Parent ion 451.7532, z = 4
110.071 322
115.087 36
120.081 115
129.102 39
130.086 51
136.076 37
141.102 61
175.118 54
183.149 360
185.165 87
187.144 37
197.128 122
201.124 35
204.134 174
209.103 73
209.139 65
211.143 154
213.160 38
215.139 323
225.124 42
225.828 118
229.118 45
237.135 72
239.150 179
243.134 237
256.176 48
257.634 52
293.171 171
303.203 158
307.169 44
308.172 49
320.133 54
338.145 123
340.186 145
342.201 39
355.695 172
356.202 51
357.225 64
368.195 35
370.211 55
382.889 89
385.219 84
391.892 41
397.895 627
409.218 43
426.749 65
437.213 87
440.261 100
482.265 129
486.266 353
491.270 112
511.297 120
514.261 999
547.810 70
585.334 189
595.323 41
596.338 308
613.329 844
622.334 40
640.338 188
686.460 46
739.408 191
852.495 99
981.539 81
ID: no reliable match
Observed mass: 1802.984 Da

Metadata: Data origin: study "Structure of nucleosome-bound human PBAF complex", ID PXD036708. Material from Homo sapiens was analysed. Recorded for this sample: strain: Expi293F; material: purified recombinant PBAF complex bound to acetylated nucleosome; treatment: DSS cross-linking with ADP-BeF3. The peptides result from digestion with trypsin. Instrument and fragmentation method: Q Exactive, HCD.